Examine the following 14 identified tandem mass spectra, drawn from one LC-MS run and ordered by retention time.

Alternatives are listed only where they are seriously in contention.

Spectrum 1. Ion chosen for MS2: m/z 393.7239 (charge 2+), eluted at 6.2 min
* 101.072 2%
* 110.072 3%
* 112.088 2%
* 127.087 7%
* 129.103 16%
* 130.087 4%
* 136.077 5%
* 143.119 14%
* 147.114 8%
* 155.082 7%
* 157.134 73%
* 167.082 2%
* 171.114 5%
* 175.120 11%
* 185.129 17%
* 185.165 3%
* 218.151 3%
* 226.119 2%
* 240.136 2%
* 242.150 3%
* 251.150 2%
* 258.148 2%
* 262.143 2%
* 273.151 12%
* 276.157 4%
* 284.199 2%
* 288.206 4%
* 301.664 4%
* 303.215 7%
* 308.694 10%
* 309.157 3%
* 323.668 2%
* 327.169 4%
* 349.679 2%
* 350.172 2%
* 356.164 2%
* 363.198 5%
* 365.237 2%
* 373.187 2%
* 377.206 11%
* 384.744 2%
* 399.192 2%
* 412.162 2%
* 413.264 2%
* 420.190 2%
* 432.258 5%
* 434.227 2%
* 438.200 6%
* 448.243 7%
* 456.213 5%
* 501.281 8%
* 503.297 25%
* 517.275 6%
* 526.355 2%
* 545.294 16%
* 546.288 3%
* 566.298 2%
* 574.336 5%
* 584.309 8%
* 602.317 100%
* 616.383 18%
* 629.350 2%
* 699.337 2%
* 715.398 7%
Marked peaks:
ion	m/z
y1	147.11
y2	276.16
y3	377.21
y4	448.24
y5	545.29
y5++	273.15
y6	602.32
y6++	301.66
y7	715.40
b2	185.13
b3	242.15
y1-H2O	129.10
y1-NH3	130.09
y2-H2O	258.15
y6-H2O	584.31
a2	157.13
internal GP-CO	127.09
internal LG-CO	143.12
internal GP	155.08
internal LG	171.11
internal GPA	226.12
internal GPAT	327.17
internal PATE	399.19
Matches:
#1 ALGPATEK | confident, 99%
Mods: none; Mass error: +6.3 ppm; Protein's organism: Acididesulfobacillus acetoxydans; Observed mass: 785.433 Da

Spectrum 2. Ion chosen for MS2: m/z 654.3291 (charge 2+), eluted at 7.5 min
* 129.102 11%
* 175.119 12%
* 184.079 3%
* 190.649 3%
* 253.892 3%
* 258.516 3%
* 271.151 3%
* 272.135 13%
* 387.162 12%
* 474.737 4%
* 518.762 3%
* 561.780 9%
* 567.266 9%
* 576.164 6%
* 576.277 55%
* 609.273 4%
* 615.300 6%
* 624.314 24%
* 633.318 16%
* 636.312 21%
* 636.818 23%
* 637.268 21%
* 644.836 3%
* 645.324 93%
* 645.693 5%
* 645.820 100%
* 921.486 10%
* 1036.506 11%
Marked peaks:
ion	m/z
y1	175.12
y7	921.49
y8	1036.51
y8++	518.76
y9++	576.28
b2	272.14
b3	387.16
b7++	474.74
b9++	567.27
precursor-H2O++	645.32
precursor-NH3++	645.82
Matches:
#1 RDDYELRQGR | confident, 98%
Mods: none; Mass error: +4.5 ppm; Protein's organism: Acididesulfobacillus acetoxydans; Observed mass: 1306.644 Da

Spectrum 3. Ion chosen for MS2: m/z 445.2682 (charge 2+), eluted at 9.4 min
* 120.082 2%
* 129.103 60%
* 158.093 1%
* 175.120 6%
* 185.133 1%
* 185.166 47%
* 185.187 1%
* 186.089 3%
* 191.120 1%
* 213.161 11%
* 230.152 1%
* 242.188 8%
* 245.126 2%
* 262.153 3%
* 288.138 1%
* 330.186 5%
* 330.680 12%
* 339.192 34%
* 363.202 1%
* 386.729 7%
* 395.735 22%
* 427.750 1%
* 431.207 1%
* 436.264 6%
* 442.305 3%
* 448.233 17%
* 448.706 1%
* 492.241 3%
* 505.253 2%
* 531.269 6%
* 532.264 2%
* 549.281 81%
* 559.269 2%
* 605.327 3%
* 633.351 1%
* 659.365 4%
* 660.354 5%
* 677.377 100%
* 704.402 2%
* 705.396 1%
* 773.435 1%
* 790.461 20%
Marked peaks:
ion	m/z
y1	175.12
y2	262.15
y3	448.23
y4	549.28
y5	677.38
y5++	339.19
y6	790.46
y6++	395.74
b2	213.16
b4	442.31
y1-NH3	158.09
y2-NH3	245.13
y3-NH3	431.21
y4-H2O	531.27
y5-H2O	659.37
y5-NH3	660.35
y5-H2O++	330.19
y5-NH3++	330.68
y6-NH3	773.44
y6-H2O++	386.73
a2	185.17
precursor-H2O++	436.26
internal KT	230.15
internal LK	242.19
internal TW	288.14
Matches:
#1 VLKTWSR | confident, 99%
Mods: none; Mass error: +4.2 ppm; Protein's organism: Acididesulfobacillus acetoxydans; Observed mass: 888.522 Da

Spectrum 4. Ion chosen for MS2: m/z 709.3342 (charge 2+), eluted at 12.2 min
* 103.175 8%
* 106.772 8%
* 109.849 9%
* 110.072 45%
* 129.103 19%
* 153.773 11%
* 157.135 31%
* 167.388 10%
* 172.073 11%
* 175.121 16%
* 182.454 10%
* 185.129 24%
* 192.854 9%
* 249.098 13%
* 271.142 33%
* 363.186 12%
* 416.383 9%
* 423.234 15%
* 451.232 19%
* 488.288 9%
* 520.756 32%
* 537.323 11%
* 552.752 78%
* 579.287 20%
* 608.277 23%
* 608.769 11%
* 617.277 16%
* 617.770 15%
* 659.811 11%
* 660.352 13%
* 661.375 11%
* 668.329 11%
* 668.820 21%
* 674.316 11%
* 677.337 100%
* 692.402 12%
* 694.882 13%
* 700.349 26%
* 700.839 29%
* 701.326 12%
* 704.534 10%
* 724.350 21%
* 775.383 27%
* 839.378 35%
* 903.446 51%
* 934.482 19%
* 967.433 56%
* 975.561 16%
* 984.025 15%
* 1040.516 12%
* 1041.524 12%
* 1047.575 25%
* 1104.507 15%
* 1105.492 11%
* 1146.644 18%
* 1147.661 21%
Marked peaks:
ion	m/z
y1	175.12
y3	363.19
y6	724.35
y7	839.38
y8	967.43
y9	1104.51
y9++	552.75
y10++	617.28
b2	185.13
b4	451.23
b5	579.29
y6-CH4SO	660.35
y7-CH4SO	775.38
y8-CH4SO	903.45
y9-CH4SO++	520.76
y10-H2O++	608.28
y10-NH3++	608.77
a2	157.14
a4	423.23
precursor-CH4SO++	677.34
imm. H	110.07
Matches:
#1 ALEHQDTLM(+15.99)MGR | probable, 90%
#2 ALEHQDTLMM(+15.99)GR | unlikely, 10%
Mods: oxidation on M9; Mass error: +3.4 ppm; Protein's organism: Acididesulfobacillus acetoxydans; Observed mass: 1416.654 Da

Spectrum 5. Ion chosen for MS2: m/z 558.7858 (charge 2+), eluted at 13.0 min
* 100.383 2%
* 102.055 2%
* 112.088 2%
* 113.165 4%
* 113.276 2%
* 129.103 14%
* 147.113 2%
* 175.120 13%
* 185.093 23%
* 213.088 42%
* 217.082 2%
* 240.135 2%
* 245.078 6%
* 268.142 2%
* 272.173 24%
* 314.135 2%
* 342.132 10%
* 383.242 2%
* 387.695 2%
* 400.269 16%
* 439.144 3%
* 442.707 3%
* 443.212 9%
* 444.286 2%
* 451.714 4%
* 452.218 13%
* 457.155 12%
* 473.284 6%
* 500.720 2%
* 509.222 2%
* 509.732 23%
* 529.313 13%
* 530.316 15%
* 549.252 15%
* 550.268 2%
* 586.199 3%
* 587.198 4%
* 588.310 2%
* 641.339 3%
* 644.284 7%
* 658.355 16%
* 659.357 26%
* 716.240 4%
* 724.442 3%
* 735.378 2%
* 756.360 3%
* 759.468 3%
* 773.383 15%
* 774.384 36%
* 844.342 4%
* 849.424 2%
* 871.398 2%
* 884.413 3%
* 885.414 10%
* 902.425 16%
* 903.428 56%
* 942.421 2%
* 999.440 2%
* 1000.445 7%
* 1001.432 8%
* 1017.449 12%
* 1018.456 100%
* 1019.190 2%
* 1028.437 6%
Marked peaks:
ion	m/z
y1	175.12
y4	473.28
y5	588.31
y6	735.38
y7	849.42
b2	268.14
b5	644.28
b7	871.40
b5-NH3++	314.14
precursor-NH3++	550.27
imm. R-NH3	112.09
Matches:
#1 (-17.03)-QRNFDQVAR | probable, 90%
Mods: cyclisation to pyroglutamate on the N-terminus; Mass error: +8.8 ppm; Protein's organism: Acididesulfobacillus acetoxydans; Observed mass: 1115.557 Da

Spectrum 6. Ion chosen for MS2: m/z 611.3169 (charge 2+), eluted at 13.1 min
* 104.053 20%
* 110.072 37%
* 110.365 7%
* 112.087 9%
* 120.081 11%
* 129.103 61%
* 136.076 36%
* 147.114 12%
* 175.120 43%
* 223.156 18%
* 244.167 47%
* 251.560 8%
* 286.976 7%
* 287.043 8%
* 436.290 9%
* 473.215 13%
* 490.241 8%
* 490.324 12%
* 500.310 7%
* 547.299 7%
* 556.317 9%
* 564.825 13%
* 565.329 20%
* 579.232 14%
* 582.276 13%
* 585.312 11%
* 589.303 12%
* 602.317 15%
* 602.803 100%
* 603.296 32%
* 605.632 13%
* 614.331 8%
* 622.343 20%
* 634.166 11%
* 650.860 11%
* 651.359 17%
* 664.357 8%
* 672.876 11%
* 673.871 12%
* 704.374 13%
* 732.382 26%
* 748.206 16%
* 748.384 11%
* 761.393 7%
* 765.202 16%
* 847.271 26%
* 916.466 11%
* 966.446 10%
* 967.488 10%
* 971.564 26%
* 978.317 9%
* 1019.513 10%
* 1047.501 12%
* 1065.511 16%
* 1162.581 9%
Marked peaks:
ion	m/z
y1	175.12
y4	490.24
y8	966.45
y9	1065.51
b5	585.31
b6	732.38
b8	916.47
b9	1047.50
y4-NH3	473.22
a9	1019.51
precursor-H2O++	602.32
precursor-NH3++	602.80
imm. M	104.05
imm. R-NH3	112.09
imm. F	120.08
Matches:
#1 RVTNNFPSMR | confident, 99%
Mods: none; Mass error: +8.9 ppm; Observed mass: 1220.619 Da

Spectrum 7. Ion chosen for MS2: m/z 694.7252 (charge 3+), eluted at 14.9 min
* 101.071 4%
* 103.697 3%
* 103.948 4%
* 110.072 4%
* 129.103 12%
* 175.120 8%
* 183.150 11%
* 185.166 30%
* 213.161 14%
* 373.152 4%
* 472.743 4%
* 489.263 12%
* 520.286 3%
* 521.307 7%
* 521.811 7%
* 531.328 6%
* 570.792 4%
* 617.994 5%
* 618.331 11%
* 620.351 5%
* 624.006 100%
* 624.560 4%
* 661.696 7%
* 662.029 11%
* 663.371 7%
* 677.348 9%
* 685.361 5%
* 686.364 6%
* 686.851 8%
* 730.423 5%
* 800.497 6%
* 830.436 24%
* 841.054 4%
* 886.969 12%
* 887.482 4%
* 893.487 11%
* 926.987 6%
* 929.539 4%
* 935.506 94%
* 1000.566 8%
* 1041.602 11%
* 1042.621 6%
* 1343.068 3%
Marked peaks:
ion	m/z
y1	175.12
y5	531.33
y7	730.42
y8	893.49
y14++	830.44
y15++	886.97
y16++	935.51
y16+++	624.01
y17+++	661.70
b2	213.16
y16-NH3++	926.99
a2	185.17
imm. Q	101.07
imm. H	110.07
y17+++ iso1	662.03
Matches:
#1 VLPISERHEKYAQSVVAR | probable, 90%
Mods: none; Mass error: +7.5 ppm; Protein's organism: Acididesulfobacillus acetoxydans; Observed mass: 2081.154 Da

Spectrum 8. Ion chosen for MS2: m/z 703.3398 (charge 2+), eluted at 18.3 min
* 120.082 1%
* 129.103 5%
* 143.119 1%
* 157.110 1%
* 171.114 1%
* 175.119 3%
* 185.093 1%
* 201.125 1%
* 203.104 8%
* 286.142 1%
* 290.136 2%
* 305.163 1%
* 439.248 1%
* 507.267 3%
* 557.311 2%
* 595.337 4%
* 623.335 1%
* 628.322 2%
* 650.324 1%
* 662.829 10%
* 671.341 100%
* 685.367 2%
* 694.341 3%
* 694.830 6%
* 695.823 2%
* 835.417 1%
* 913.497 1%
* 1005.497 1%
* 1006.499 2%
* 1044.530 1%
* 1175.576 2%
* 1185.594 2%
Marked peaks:
ion	m/z
y1	175.12
y4	507.27
b5	623.34
y1-H2O	157.11
y2-NH3	305.16
a3	439.25
a5	595.34
precursor-CH4SO++	671.34
precursor-H2O++	694.34
precursor-NH3++	694.83
imm. F	120.08
Matches:
#1 RFYGVM(+15.99)EGQFR | probable, 90%
Mods: oxidation on M6; Mass error: +3.0 ppm; Protein's organism: Acididesulfobacillus acetoxydans; Observed mass: 1404.665 Da

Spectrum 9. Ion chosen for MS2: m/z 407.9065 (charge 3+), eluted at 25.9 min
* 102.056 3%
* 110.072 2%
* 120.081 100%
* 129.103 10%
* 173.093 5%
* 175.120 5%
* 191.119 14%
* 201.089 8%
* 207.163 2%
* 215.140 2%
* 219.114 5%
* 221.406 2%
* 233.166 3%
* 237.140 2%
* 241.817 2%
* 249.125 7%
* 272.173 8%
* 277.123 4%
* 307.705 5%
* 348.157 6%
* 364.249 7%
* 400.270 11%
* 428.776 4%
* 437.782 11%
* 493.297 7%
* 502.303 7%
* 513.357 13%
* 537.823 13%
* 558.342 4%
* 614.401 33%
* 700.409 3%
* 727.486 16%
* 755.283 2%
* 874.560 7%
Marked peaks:
ion	m/z
y1	175.12
y2	272.17
y3	400.27
y4	513.36
y5	614.40
y5++	307.71
y6	727.49
y6++	364.25
y7	874.56
y7++	437.78
y8++	502.30
y9++	537.82
b2	219.11
b3	348.16
y7-H2O++	428.78
y8-H2O++	493.30
a2	191.12
internal AE-CO	173.09
internal AE	201.09
internal LT	215.14
imm. E	102.06
imm. F	120.08
Matches:
#1 FAEFLTIKPR | confident, 99%
Mods: none; Mass error: +4.8 ppm; Protein's organism: Acididesulfobacillus acetoxydans; Observed mass: 1220.698 Da

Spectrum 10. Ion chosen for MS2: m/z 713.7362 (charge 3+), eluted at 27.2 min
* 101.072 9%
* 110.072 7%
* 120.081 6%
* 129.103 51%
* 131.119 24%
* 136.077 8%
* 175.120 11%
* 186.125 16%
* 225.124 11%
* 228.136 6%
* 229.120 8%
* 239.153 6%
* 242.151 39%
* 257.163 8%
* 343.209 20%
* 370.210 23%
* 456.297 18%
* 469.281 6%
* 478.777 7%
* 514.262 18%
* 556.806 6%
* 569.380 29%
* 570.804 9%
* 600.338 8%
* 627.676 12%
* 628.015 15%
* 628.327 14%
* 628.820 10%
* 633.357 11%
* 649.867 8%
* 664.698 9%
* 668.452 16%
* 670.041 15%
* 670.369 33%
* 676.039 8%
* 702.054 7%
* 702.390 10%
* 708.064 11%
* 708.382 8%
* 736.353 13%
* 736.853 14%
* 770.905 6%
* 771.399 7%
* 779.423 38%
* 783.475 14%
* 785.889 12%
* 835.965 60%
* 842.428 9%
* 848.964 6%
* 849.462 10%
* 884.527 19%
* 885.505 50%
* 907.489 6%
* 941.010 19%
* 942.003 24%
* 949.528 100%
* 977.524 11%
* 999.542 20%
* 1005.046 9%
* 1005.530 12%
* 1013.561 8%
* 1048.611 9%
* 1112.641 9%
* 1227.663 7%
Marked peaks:
ion	m/z
y1	175.12
y7++	478.78
y9++	600.34
y10++	649.87
y12++	779.42
y13++	835.97
y14++	885.51
y15++	949.53
y15+++	633.36
y16++	1013.56
y16+++	676.04
b2	242.15
b3	370.21
b4	469.28
y12-NH3++	770.91
y15-NH3++	941.01
y16-NH3++	1005.05
b2-NH3	225.12
precursor-NH3+++	708.06
internal QV	228.14
imm. Q	101.07
Matches:
#1 LQQVLQMVKDRIQQQQR | confident, 99%
Mods: none; Mass error: +5.9 ppm; Protein's organism: Acididesulfobacillus acetoxydans; Observed mass: 2138.187 Da
Probable second peptide in the scan: GKAWKFGHDIDTDVIIPAR (3+, m/z 713.72): b2 186.13, b3 257.16, y3 343.21, y4 456.30, y5 569.38, y6 668.45, y7 783.48, y8 884.53, y10 1112.64, y11 1227.66

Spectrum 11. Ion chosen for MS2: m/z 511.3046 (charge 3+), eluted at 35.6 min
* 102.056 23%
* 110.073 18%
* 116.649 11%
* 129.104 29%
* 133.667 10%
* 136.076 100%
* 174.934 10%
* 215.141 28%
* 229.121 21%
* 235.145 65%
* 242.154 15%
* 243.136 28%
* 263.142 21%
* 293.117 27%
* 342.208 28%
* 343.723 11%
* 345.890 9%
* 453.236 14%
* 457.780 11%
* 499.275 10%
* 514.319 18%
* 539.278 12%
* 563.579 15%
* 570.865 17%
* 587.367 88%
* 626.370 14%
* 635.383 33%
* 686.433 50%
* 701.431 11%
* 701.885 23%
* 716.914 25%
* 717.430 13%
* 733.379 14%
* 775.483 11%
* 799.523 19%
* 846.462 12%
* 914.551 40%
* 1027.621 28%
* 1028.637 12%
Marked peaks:
ion	m/z
y5	587.37
y6	686.43
y6++	343.72
y7	799.52
y8	914.55
y8++	457.78
y9	1027.62
y9++	514.32
y10++	570.87
y11++	635.38
y12++	716.91
b2	263.14
b6	733.38
b7	846.46
y1-H2O	129.10
y11-H2O++	626.37
a2	235.15
internal EL-CO	215.14
internal LD	229.12
internal EL	243.14
internal YE	293.12
imm. E	102.06
imm. Y	136.08
Matches:
#1 VYELLDLVGLNRK | confident, 99%
Mods: none; Mass error: +9.8 ppm; Protein's organism: Acididesulfobacillus acetoxydans; Observed mass: 1530.892 Da

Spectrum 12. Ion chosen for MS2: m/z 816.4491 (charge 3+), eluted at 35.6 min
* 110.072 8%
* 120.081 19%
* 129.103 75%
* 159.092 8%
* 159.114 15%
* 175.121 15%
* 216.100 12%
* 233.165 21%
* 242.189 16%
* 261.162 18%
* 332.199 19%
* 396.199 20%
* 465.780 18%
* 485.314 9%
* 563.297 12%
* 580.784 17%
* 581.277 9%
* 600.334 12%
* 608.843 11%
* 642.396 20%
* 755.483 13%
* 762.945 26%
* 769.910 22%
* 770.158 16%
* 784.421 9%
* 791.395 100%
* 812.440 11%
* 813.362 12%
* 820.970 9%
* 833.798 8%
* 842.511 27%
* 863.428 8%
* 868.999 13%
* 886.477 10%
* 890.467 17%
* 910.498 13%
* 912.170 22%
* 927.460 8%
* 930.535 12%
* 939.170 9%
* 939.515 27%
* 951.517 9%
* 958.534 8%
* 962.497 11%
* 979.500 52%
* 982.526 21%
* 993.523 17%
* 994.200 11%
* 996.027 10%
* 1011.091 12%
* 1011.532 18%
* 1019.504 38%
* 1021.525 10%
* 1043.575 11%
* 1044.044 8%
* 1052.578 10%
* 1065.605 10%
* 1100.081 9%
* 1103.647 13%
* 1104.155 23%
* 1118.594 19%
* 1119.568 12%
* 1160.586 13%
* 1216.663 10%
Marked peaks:
ion	m/z
y1	175.12
y5	563.30
y7	791.40
y7++	396.20
y8	890.47
y9	1019.50
y10	1118.59
y18++	951.52
b2	261.16
b3	332.20
b12	1216.66
b12++	608.84
y19-NH3++	993.52
b12-NH3++	600.33
b17-NH3++	869.00
a2	233.17
imm. F	120.08
Matches:
#1 IFALTGKVNNTGLVEVPMGMSLR | probable, 90%
Mods: none; Mass error: +7.3 ppm; Protein's organism: Acididesulfobacillus acetoxydans; Observed mass: 2446.325 Da
Probable second peptide in the scan: LKSVGILPKELAENLSITGPVLR (3+, m/z 816.50): b2 242.19, b5 485.31, y6 642.40, y7 755.48, y8 842.51

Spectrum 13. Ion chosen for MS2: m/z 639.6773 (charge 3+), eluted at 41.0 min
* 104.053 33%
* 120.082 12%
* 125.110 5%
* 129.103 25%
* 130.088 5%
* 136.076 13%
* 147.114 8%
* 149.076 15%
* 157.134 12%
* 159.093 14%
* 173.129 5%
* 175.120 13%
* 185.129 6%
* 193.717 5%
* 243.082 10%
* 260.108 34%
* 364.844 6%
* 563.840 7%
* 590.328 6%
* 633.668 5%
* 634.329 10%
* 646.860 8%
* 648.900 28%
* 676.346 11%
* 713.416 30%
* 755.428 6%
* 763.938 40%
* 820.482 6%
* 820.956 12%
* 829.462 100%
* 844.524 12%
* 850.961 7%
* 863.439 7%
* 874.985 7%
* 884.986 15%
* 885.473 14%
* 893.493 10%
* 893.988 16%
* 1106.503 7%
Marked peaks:
ion	m/z
y1	175.12
y10++	563.84
y12++	648.90
y13++	713.42
y14++	763.94
y15++	829.46
y16++	893.49
b2	260.11
y14-NH3++	755.43
y15-NH3++	820.96
y16-NH3++	884.99
b2-NH3	243.08
b16-NH3++	863.44
precursor-H2O+++	633.67
internal IA-CO	157.13
internal IA	185.13
imm. M	104.05
y16++ iso1	893.99
Matches:
#1 MQMTEGIANRIAELIAR | probable, 90%
Mods: none; Mass error: +6.7 ppm; Protein's organism: Acididesulfobacillus acetoxydans; Observed mass: 1916.010 Da

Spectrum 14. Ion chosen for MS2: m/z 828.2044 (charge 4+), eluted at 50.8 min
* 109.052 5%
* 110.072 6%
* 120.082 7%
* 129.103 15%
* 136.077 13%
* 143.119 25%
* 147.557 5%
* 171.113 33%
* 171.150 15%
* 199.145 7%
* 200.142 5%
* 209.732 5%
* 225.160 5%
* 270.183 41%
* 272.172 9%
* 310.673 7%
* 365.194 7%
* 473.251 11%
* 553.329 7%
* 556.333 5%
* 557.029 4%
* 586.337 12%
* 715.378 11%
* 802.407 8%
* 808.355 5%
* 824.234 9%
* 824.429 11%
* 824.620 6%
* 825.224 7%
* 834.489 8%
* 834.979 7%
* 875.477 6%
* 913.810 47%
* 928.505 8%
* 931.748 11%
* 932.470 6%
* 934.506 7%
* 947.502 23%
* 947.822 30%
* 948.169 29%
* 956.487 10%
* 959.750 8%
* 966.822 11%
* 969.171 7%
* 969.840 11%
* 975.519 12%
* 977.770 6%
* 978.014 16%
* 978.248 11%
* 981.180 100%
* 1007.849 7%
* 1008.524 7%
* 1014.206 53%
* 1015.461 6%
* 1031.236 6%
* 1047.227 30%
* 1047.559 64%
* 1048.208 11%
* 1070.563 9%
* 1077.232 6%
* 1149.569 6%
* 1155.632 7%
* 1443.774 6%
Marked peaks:
ion	m/z
y2	272.17
y4	473.25
y5	586.34
y6	715.38
y7	802.41
y15++	834.49
y25+++	913.81
y26+++	947.50
y27+++	981.18
y28+++	1014.21
y29+++	1047.23
b2	171.11
b3	270.18
b9	928.51
b18++	956.49
b28+++	975.52
b6-H2O	553.33
a2	143.12
internal VV-CO	171.15
internal VV	199.15
y29+++ iso1	1047.56
Matches:
#1 AVVVTTPEMSAVRDADRIIGLLEASELSNPR | probable, 90%
Mods: none; Mass error: +14.7 ppm; Protein's organism: Acididesulfobacillus acetoxydans; Observed mass: 3308.788 Da

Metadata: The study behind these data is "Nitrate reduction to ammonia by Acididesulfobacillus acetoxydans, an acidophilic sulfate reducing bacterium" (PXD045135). Species: Acididesulfobacillus acetoxydans. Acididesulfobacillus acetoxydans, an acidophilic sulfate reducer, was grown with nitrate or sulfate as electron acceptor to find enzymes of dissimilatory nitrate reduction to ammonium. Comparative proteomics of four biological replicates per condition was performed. Conditions of this sample: strain: DSM 29876; material: cells; medium: anoxic basal medium with glycerol and yeast extract; time: mid-exponential phase; treatment: sulfate as electron acceptor (20 mM sulfate). The protease here was trypsin. The instrument in this experiment was Orbitrap Exploris 480; ions were fragmented by HCD.